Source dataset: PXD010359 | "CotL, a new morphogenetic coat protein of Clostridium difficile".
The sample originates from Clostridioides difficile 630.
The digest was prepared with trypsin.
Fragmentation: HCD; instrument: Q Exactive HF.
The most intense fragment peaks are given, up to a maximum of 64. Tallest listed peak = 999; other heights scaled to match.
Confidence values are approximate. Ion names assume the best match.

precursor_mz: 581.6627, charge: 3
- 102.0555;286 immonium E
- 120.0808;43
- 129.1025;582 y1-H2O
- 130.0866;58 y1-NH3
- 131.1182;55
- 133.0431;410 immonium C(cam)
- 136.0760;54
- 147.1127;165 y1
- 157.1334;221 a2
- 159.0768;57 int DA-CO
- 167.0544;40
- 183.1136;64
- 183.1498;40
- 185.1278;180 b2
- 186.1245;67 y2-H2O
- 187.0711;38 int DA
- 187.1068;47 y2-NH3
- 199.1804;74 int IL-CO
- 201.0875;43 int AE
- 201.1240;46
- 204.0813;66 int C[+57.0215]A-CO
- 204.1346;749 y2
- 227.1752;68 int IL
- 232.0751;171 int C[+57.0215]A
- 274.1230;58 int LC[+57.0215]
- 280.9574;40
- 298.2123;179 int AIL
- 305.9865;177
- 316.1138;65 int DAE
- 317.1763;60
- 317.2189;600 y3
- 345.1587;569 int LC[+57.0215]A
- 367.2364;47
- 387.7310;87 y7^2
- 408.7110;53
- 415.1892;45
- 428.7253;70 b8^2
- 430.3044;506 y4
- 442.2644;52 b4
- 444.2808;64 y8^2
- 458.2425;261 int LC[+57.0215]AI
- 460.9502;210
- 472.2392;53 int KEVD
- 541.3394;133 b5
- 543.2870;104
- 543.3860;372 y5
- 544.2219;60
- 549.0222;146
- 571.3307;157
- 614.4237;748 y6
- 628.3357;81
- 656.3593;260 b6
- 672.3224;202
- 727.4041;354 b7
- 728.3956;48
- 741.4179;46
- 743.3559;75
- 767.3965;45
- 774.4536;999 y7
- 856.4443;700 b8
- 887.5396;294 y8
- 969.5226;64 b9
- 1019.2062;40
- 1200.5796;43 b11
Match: LAKEVDAELC[+57.0215]AILLGK (0.99)
Modifications: carbamidomethylation on C10
Molecular formula: C77H135N19O24S
Precursor error: +0.8 ppm
Matched intensity: 83%
Bond coverage: 13 of 15
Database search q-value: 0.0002
Taxon: Clostridioides difficile
Precursor neutral mass: 1741.966 Da